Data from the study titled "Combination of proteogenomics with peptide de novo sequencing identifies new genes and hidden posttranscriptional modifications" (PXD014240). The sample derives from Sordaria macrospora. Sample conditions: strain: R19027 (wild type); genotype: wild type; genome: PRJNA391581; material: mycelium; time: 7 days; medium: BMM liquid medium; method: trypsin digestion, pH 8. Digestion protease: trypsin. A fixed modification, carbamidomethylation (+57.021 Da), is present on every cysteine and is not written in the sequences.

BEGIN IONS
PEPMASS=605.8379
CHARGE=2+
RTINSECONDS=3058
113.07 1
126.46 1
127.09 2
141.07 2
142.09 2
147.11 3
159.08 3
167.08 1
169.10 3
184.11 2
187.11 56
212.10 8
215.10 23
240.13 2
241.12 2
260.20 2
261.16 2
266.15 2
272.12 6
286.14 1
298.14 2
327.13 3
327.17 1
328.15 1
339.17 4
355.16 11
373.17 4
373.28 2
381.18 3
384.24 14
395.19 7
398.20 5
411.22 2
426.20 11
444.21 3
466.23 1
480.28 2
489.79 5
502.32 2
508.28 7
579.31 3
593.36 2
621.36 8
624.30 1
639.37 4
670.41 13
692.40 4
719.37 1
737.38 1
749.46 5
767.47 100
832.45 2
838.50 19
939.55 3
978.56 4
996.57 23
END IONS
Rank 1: DVGTAPPAELLK
Certainty: confident, 99%
Mods: none
Calculated monoisotopic mass: 1209.6605 Da
Error: +0.6 ppm
Matched intensity: 85%
Backbone bonds with an ion: 9 of 11
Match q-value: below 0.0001
Protein: Uncharacterized protein (SMACR_00505, A0A8S9A0Y1)
Precursor neutral mass: 1209.661 Da
Residues whose order the peaks leave open: D1-V2, P7-A8
Peak labels: 141.07 is internal-GT-H2O; 147.11 is y1; 159.08 is internal-GT; 169.10 is internal-AP; 187.11 is a2; 215.10 is b2; 260.20 is y2; 266.15 is internal-APP; 272.12 is b3; 298.14 is internal-PAE; 327.17 is internal-GTAP; 355.16 is b4-H2O; 373.17 is b4; 373.28 is y3; 384.24 is y7 2+; 395.19 is internal-PPAE; 411.22 is internal-PAEL; 426.20 is b5-H2O; 444.21 is b5; 489.79 is y10-H2O 2+; 502.32 is y4; 508.28 is internal-PPAEL; 621.36 is internal-PPAELL; 670.41 is y6; 749.46 is y7-H2O; 767.47 is y7; 838.50 is y8; 939.55 is y9; 978.56 is y10-H2O; 996.57 is y10